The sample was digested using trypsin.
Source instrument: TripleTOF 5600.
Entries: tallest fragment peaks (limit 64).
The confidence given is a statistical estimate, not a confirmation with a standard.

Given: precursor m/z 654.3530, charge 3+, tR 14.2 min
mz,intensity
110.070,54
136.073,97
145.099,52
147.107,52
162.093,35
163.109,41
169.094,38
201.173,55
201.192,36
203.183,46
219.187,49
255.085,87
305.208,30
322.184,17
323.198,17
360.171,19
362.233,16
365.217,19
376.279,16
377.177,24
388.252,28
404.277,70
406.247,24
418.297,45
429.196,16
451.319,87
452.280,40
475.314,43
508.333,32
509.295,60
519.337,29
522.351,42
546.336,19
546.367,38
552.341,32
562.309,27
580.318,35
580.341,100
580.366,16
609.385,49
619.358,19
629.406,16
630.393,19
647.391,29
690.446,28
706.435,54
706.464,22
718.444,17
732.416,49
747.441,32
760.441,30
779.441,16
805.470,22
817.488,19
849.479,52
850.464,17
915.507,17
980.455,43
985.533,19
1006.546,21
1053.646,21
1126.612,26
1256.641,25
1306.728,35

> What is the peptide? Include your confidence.
  [+304.2054]-FGAPTAYDQPSAK[+304.2054] [very high, 99%]

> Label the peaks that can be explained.
immonium Y 136.073, y1 451.319, b1 452.280, b2 509.295, y2 522.351, a3 552.341, b3 580.341, y3 609.385, y4 706.435, b5-H2O 760.441, y5-NH3 817.488, b6 849.479

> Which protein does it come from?
Eukaryotic translation initiation factor 4G (Ahy_B06g085069, A0A444YTF1), residues 1551 to 1563; it is shared, with other genes numbering 1.

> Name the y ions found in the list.
y1, y2, y3 and y4.

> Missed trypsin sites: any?
Missed cleavages: none.